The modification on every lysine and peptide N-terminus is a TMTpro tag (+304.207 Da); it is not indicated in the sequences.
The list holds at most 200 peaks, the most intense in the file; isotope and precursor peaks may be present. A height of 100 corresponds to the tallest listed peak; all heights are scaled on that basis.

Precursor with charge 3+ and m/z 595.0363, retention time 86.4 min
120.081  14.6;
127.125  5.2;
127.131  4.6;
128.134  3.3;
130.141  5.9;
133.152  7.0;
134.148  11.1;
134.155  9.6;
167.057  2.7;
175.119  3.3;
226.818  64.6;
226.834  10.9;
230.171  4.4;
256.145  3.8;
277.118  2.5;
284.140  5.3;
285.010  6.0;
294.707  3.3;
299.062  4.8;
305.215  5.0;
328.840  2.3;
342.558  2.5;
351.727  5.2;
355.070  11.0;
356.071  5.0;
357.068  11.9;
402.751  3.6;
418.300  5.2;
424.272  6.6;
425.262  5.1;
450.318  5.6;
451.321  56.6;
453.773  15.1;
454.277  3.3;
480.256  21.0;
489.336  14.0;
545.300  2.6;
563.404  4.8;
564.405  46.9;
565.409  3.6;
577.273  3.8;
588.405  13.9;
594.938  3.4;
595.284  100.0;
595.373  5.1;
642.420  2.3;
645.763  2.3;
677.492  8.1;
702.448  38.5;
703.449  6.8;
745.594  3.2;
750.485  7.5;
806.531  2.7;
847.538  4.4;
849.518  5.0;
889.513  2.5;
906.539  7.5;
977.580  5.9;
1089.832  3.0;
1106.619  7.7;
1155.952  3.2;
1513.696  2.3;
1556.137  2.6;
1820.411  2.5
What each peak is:
y1 451.321
y2 564.405
y3 677.492
y4 806.531
b1 418.300
b2 489.336
b3 588.405
b4 702.448
b5 849.518
b6 906.539
b7 977.580
b8 1106.619
b6-NH3 889.513
imm(F) 120.081
cleaved tag 305.215
reporter ion 127.125
reporter ion 127.131
reporter ion 128.134
reporter ion 130.141
reporter ion 133.152
reporter ion 134.148
reporter ion 134.155
y2 iso1 565.409
b4 iso1 703.449
Best hit: LAVNFGAEILK (99%)
Chemical formula: C71[13C]14H141N15[15N]4O21
Matched intensity: 45%
Bond coverage: 10 of 10
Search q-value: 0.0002
Residues whose order the peaks leave open: none

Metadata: Enzyme: trypsin. The instrument was Orbitrap Fusion Lumos.